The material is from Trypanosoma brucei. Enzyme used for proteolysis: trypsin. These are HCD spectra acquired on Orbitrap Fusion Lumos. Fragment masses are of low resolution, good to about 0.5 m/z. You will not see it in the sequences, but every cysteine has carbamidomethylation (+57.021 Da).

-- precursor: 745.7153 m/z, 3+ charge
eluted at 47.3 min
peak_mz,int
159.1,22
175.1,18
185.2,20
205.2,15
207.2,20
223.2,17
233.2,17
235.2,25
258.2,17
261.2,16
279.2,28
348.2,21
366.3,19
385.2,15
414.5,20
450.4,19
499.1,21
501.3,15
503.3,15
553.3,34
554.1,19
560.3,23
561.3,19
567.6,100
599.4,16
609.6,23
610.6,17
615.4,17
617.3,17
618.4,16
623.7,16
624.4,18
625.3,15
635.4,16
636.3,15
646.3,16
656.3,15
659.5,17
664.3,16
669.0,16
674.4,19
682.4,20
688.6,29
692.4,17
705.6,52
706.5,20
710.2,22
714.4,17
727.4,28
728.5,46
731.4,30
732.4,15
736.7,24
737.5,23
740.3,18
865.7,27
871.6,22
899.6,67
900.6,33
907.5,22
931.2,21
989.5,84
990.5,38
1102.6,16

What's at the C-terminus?
K = lysine.

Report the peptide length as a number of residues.
Its length is 21 residues.

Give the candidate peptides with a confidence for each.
{"RPSGYGLPAPHLPEAGEMVEK": 0.99}

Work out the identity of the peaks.
635.4: y5+
692.4: y6+
989.5: y9+
1102.6: y10+
669.0: y12++
731.4: b7+
366.3: b7++
899.6: b9+
450.4: b9++
499.1: b10++
567.6: b11++
865.7: b17++
931.2: b18++
258.2: y2-H2O+
617.3: y5-H2O+
674.4: y6-H2O+
714.4: b7-NH3+
732.4: b7+ 13C
900.6: b9+ 13C
990.5: y9+ 13C

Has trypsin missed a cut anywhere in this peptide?
No missed sites.

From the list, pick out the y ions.
y5, y6, y9, y10 and y12.